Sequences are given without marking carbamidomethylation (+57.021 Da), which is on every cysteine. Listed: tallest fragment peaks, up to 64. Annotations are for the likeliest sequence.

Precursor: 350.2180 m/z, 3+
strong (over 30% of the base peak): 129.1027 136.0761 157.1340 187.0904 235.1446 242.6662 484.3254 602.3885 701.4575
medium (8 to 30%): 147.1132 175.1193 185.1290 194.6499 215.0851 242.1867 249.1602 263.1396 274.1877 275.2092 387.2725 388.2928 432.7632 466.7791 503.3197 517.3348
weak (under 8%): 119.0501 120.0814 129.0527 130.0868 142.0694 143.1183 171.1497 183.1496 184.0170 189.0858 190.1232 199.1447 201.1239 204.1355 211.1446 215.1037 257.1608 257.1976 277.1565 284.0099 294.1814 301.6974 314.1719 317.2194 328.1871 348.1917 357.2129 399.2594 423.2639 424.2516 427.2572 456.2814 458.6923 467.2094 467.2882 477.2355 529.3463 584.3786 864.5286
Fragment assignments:
147.1132: y1
275.2092: y2
388.2928: y3
194.6499: y3(2+)
503.3197: y4
602.3885: y5
301.6974: y5(2+)
701.4575: y6
864.5286: y7
432.7632: y7(2+)
185.1290: b2
348.1917: b3
129.1027: y1-H2O
130.0868: y1-NH3
257.1976: y2-H2O
584.3786: y5-H2O
424.2516: y7-NH3(2+)
157.1340: a2
171.1497: VV-CO internal
199.1447: VV internal
215.1037: VD internal
235.1446: YV-CO internal
242.1867: LK internal
249.1602: LY-CO internal
263.1396: YV internal
277.1565: LY internal
314.1719: VVD internal
328.1871: VDL internal
357.2129: DLK internal
427.2572: VVDL internal
456.2814: VDLK internal
477.2355: YVVD internal
136.0761: immonium Y
Assignment: ALYVVDLKK
Match confidence: 99%
Also possible: n/a
Modifications: none
Elemental formula: C50H85N11O13
Error: -0.6 ppm
Bond coverage: 7 of 8
Precursor neutral mass: 1047.632 Da
Order not shown by the fragments: A1-L2

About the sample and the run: The analysed material came from Homo sapiens. The experiment used HCD for fragmentation.